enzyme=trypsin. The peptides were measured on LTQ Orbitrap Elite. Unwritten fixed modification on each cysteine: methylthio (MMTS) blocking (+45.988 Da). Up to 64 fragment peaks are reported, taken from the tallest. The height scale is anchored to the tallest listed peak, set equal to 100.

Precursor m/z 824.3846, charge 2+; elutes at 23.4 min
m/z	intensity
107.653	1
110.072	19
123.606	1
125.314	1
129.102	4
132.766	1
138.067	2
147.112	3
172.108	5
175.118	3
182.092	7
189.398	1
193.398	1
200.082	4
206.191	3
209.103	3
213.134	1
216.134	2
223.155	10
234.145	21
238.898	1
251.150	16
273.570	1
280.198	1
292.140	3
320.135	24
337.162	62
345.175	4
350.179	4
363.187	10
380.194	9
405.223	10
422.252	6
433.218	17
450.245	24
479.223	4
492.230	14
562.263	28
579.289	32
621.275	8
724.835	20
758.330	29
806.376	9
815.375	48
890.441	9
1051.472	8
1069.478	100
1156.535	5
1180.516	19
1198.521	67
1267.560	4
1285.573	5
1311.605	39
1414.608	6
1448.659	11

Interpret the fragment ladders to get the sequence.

The precursor ion (m/z 824.3846, charge 2+) has a neutral mass of 1646.755 Da.

y series, reading in from the C-terminus, initial value water plus a proton (19.018):
y1 147.112: +128.094 = K
y2 234.145: +87.033 = S
y3 363.187: +129.042 = E
y4 492.230: +129.043 = E
y5 621.275: +129.045 = E
y6 758.330: +137.055 = H
y ion 1069.478: +311.148 = a gap, not read here
y ion 1198.521: +129.043 = E
y ion 1311.605: +113.084 = L/I
y ion 1448.659: +137.054 = H
What remains between the final y ion and the whole peptide (MH+)? 199.10 = perhaps A + Q (order unknown)

b ladder, read from the N-terminal end, beginning with a proton (1.007):
b ion 337.162: +336.155 = a gap, not read here
b ion 450.245: +113.083 = L/I
b ion 579.289: +129.044 = E
b ion 890.441: +311.152 = a gap, not read here
b ion 1156.535: +266.094 = perhaps E + H (order unknown)
b ion 1285.573: +129.038 = E
Last b -> MH+ - H2O (whole peptide): 344.18 = a gap, not read here

From these steps alone: [199.10 Da]HLE[311.152 Da]HEEESK. Mass does not tell L from I, so L stands for either.

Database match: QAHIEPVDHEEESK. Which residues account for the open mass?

- QA: calculated 199.096, observed 199.10
- PVD: calculated 311.148, observed 311.152
Total: 1646.754 Da calculated, 1646.755 Da from the precursor.

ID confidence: very high
Labelled peaks: 110.072 -> immonium H | 129.102 -> y1-H2O | 147.112 -> y1 | 172.108 -> a2 | 182.092 -> b2-H2O | 209.103 -> int AH | 216.134 -> y2-H2O | 223.155 -> int HI-CO | 234.145 -> y2 | 251.150 -> int HI | 320.135 -> b3-NH3 | 337.162 -> b3 | 345.175 -> y3-H2O | 363.187 -> y3 | 380.194 -> int HIE | 422.252 -> a4 | 433.218 -> b4-NH3 | 450.245 -> b4 | 492.230 -> y4 | 562.263 -> b5-NH3 | 579.289 -> b5 | 621.275 -> y5 | 724.835 -> y12++ | 758.330 -> y6 | 815.375 -> precursor-H2O++ | 890.441 -> b8 | 1051.472 -> y9-H2O | 1069.478 -> y9 | 1156.535 -> b10 | 1180.516 -> y10-H2O | 1198.521 -> y10 | 1267.560 -> b11-H2O | 1285.573 -> b11 | 1311.605 -> y11 | 1448.659 -> y12